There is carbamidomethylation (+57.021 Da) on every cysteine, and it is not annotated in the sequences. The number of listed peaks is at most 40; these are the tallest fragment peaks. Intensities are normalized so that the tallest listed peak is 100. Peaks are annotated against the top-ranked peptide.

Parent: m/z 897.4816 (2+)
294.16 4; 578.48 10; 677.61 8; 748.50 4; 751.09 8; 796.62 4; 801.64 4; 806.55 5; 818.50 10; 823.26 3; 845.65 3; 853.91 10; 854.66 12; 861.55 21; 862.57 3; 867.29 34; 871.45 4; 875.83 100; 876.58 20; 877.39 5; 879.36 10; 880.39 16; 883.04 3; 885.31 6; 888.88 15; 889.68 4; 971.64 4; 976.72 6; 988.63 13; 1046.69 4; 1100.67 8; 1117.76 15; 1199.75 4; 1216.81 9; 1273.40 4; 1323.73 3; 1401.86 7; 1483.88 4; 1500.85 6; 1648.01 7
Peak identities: 578.48 -> y5, 677.61 -> y6, 806.55 -> y7, 976.72 -> y9, 1323.73 -> y12, 818.50 -> b7, 988.63 -> b9, 1117.76 -> b10, 1216.81 -> b11, 1401.86 -> b13, 1500.85 -> b14, 751.09 -> b14²⁺, 1648.01 -> b15, 801.64 -> b7-NH3, 971.64 -> b9-NH3, 1100.67 -> b10-NH3, 1199.75 -> b11-NH3, 1483.88 -> b14-NH3, 888.88 -> prec-H2O²⁺
Candidates, best first: {"(+43.01)-GTIRFAEGIEVGQVFK": 0.85}
PTMs: carbamylation on the N-terminus | Molecular formula: C81H128N22O24 | Intensity explained: 35% | Backbone bonds with an ion: 8 of 15 | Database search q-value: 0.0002 | Source protein: Proline--tRNA ligase (proS, O31755) | Residues: 398-413 | Taxon: Bacillus subtilis | Order taken from the database: G1-R4, F5-E7, G8-I9, G12-Q13

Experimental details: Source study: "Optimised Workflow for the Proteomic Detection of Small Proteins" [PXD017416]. Sample organism: Bacillus subtilis subsp. subtilis str. 168. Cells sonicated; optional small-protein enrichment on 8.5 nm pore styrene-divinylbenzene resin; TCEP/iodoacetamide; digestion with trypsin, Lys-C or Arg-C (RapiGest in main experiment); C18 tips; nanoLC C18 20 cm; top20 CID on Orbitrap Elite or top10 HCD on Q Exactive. Sample details: strain: 168 trp+; material: cells; extract: Lys-C digest; method: LTQ Orbitrap Elite, CID. Protease for the digest: trypsin. Fragment ions were generated by CID. Fragment m/z values are accurate only to about 0.5.